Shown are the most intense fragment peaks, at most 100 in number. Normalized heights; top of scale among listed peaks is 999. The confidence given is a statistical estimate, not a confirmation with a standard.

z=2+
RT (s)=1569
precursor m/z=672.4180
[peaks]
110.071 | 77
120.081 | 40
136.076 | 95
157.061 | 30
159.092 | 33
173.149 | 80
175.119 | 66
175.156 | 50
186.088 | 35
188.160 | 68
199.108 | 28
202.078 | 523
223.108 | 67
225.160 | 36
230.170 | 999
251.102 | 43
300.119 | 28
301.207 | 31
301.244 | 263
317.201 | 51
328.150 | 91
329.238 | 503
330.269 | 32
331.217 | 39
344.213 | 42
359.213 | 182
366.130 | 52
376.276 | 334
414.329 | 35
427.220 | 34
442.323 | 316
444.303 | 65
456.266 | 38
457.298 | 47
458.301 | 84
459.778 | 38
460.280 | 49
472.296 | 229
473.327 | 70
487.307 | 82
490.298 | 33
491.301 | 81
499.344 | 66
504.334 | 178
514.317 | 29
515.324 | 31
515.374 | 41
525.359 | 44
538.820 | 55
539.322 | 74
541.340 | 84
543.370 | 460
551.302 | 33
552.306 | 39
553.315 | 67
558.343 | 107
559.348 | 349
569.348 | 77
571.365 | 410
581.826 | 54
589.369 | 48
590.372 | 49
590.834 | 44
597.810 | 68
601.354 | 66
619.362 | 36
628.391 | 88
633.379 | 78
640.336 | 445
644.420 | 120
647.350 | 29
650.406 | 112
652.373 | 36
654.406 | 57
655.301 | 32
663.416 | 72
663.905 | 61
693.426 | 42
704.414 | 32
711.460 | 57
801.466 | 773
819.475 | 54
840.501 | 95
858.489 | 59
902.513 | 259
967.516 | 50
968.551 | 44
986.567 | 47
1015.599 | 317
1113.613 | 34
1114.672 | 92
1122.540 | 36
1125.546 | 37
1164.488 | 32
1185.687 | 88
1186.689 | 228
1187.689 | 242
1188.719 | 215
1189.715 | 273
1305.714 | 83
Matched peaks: 230.17 cleaved tag | 301.24 a(1) | 329.24 b(1) | 376.28 y(1) | 414.33 a(2) | 442.32 b(2) | 487.31 y(2)-17 | 504.33 y(2) | 515.37 a(3) | 525.36 b(3)-18 | 543.37 b(3) | 633.38 y(3) | 663.42 precursor-18^2 | 663.91 precursor-17^2 | 704.41 y(4) | 711.46 b(5) | 801.47 y(5) | 840.50 b(6) | 902.51 y(6) | 1015.60 y(7)
Candidates:
1. [TMT6plex]-VLTPAEQK[TMT6plex] (99%)
Modified residues: a TMT 6/10/11-plex tag on the N-terminus and a TMT 6/10/11-plex tag on K8; Formula: C55[13C]8H108N12[15N]2O17; Monoisotopic mass: 1342.8226 Da; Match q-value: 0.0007; Precursor neutral mass: 1342.821 Da; Order not fixed by the main ion series: none

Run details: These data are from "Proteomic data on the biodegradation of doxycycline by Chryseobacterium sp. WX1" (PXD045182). The sample was sourced from Chryseobacterium sp. P567. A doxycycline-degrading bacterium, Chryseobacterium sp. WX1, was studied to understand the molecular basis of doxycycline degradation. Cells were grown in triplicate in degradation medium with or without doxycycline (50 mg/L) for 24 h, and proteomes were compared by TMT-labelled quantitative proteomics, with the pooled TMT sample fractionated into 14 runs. Sample conditions: strain: WX1; material: cells; time: 24 h; medium: doxycycline degradation medium. The enzyme used for digestion was trypsin. For these measurements the instrument was Orbitrap Exploris 480 and fragmentation was done by HCD.